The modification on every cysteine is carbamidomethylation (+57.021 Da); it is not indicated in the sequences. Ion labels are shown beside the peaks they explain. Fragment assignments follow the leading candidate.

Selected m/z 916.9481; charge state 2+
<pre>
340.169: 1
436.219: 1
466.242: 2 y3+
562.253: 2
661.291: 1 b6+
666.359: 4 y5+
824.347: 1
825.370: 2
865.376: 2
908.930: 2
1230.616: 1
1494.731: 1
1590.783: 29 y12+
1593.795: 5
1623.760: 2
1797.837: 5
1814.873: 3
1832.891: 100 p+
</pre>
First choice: NQPYTGYEK[hydroxyisobutyryl]TVQYR [40%]

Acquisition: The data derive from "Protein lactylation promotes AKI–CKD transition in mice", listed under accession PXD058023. Species: Mus musculus. enzyme=trypsin. The instrument was timsTOF Pro. Multiply charged fragments may be listed at their singly charged m/z, since the data were charge-deconvoluted.